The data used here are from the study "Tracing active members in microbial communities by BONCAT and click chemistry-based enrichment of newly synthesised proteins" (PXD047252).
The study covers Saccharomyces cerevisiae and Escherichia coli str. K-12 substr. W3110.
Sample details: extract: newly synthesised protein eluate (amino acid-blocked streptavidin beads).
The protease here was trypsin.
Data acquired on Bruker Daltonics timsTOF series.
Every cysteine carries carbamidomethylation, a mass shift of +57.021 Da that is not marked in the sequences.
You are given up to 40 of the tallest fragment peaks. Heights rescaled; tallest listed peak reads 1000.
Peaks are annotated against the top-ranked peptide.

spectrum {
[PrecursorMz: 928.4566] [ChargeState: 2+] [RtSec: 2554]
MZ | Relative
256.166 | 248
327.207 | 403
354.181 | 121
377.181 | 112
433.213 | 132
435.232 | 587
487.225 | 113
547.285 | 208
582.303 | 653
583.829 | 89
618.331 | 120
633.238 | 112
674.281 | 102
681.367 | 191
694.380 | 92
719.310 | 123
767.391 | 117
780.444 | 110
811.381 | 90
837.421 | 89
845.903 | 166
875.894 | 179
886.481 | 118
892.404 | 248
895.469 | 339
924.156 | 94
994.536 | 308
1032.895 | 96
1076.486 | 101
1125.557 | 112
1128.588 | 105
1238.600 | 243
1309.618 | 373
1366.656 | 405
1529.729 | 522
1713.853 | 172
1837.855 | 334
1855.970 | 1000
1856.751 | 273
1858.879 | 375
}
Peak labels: b3+ (256.166) | b4+ (327.207) | y3+ (435.232) | b6+ (547.285) | y4+ (582.303) | b7+ (618.331) | y5+ (681.367) | y6+ (780.444) | y7+ (895.469) | y8+ (994.536) | b11+ (1076.486) | y10+ (1238.600) | y11+ (1309.618) | y12+ (1366.656) | y13+ (1529.729) | y15+ (1713.853)
Interpretation: AAIAYGADEVDVVFPYR
Confidence: very high, 99%
Mods: none
Theoretical neutral mass: 1854.9152 Da
Protein: Deoxyribose-phosphate aldolase (deoC, Q8XB36)
Protein positions: 92-108
Order not shown by the fragments: D8-E9, P15-R17